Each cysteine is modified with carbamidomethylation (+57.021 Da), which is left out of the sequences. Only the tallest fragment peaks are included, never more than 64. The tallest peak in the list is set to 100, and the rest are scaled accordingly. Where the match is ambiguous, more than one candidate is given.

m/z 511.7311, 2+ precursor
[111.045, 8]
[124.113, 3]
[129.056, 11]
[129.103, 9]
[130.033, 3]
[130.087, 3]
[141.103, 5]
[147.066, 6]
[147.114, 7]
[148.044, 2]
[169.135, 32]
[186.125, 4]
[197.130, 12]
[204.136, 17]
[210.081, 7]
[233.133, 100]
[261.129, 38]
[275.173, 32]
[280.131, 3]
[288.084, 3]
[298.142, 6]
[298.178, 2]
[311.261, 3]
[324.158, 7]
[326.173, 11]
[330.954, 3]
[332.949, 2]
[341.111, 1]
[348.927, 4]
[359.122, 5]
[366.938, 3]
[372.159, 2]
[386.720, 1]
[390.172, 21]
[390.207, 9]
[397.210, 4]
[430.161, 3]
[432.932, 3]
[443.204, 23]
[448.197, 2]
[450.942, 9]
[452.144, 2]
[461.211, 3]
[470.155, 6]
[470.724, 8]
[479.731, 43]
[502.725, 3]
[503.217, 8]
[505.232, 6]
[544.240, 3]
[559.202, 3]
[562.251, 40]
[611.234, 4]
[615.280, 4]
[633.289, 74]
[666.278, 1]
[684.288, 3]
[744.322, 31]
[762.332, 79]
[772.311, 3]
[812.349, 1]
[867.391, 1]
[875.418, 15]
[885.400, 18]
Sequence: M[Oxidation]LEAGDDAGK
Posterior probability: 0.99
Calculated monoisotopic mass: 1021.4386 Da; Error: +8.8 ppm; Explained intensity: 74%; Precursor neutral mass: 1021.448 Da
Fragment ions:
* 233.133 = a2
* 762.332 = y8
* 633.289 = y7
* 479.731 = parent-CH4SO++
* 562.251 = y6
* 261.129 = b2
* 275.173 = y3
* 744.322 = y8-H2O
* 390.172 = b3
* 204.136 = y2
* 875.418 = y9
* 197.130 = b2-CH4SO
* 326.173 = b3-CH4SO
* 129.103 = y1-H2O
* 503.217 = parent-NH3++
* 147.114 = y1
* 505.232 = y5
* 359.122 = internal-AGDD
* 186.125 = y2-H2O
* 615.280 = y7-H2O
* 397.210 = b4-CH4SO
* 130.087 = y1-NH3
* 684.288 = b7-CH4SO
* 544.240 = y6-H2O
* 288.084 = internal-GDD
* 502.725 = parent-H2O++
* 461.211 = b4
* 372.159 = b3-H2O
* 812.349 = b9-CH4SO

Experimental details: Sample organism: Homo sapiens. Fragmentation type: HCD.